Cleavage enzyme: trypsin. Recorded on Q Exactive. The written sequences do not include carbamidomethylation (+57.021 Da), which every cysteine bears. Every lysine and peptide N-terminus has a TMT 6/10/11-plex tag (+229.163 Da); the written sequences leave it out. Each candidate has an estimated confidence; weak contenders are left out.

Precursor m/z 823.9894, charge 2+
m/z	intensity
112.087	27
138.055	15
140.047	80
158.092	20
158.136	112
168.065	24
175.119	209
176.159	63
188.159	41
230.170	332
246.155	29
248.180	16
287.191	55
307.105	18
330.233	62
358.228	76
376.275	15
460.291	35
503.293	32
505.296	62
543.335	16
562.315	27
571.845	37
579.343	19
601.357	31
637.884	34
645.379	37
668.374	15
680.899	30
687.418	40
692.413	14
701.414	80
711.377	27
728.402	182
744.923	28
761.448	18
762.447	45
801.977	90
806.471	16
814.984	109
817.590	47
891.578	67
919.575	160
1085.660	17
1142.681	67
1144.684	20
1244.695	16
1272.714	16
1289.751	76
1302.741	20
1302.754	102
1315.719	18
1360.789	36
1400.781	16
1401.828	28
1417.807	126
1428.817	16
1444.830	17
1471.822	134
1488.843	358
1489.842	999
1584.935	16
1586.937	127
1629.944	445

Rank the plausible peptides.
1) GAFGKPQGTVAR (prob. 99%)

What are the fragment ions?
{"immonium R-NH3": 112.087, "y1-NH3+": 158.092, "y1+": 175.119, "tag ion": 230.170, "y2+": 246.155, "b1+": 287.191, "a2+": 330.233, "b2+": 358.228, "y5+": 503.293, "b3+": 505.296, "y8++": 543.335, "b4+": 562.315, "y9++": 571.845, "b8++": 601.357, "y10++": 645.379, "y11++": 680.899, "b10-H2O++": 692.413, "b10++": 701.414, "y7-NH3+": 711.377, "y7+": 728.402, "prec-H2O++": 814.984, "a5+": 891.578, "b5+": 919.575, "y8+": 1085.660, "y9+": 1142.681, "b7+": 1144.684, "y10-NH3+": 1272.714, "y10+": 1289.751, "b9+": 1302.754, "y11+": 1360.789, "b10+": 1401.828}

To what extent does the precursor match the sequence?
Computed m/z 823.9908, giving -1.7 ppm error.

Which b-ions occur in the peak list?
b1, b2, b3, b4, b5, b7, b8, b9 and b10.

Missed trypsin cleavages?
None.